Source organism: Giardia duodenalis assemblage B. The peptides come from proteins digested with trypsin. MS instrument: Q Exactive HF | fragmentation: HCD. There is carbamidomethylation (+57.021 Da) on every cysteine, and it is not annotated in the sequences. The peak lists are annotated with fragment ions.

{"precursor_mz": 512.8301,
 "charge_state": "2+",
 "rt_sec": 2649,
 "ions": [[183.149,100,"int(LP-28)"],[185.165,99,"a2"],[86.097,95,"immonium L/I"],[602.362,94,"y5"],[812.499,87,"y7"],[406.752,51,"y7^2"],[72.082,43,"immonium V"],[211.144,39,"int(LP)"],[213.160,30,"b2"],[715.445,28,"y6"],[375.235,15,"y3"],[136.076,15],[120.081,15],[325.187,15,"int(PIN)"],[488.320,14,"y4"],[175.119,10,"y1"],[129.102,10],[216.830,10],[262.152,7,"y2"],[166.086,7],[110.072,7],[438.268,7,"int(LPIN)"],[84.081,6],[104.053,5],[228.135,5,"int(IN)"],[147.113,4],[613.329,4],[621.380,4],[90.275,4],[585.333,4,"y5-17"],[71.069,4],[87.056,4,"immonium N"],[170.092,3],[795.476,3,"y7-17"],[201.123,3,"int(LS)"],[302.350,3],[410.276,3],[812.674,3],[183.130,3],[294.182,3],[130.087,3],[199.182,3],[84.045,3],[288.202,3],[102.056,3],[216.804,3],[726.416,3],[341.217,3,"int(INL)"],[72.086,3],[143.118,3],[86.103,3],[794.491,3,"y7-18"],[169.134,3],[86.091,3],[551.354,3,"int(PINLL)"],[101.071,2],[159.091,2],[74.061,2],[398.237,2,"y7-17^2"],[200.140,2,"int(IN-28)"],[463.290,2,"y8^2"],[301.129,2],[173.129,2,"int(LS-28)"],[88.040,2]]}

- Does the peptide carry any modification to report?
  Nope.

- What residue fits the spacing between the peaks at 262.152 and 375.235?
  The match is leucine or isoleucine (L/I): gap 113.083, residue mass 113.084.

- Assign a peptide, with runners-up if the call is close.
  #1 VLPINLLSR - 0.99